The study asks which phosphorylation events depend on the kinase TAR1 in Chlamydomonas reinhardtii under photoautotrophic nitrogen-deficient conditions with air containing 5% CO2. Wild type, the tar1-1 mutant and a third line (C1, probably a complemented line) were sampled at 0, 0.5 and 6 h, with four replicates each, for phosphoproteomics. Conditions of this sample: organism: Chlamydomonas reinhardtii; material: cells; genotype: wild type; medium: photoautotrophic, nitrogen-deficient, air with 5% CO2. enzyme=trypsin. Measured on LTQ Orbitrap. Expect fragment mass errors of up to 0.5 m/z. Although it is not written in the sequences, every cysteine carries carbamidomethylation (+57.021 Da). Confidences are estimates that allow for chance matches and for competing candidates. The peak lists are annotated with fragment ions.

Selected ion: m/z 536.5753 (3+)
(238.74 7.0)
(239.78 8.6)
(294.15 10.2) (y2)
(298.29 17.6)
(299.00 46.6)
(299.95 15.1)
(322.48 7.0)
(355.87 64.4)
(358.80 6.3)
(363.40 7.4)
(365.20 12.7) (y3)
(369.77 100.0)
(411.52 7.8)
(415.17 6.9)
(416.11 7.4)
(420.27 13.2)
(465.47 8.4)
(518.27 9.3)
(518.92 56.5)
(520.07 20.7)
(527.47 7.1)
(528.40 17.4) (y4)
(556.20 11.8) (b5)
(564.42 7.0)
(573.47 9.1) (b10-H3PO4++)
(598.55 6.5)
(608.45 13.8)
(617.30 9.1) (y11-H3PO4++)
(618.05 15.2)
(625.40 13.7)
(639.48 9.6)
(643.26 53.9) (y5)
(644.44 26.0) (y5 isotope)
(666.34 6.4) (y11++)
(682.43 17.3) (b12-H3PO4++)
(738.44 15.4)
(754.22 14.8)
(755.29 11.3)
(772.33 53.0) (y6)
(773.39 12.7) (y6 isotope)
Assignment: LYHAAT(+79.97)VEDYAFK (99%)
PTMs: phosphorylation on T6
Calculated mass: 1606.7069 Da
Error: -1.7 ppm
Matched intensity: 31%
Precursor neutral mass: 1606.704 Da
Residues the ladder does not order: L1-Y2, H3-A5, T6-V7, F12-K13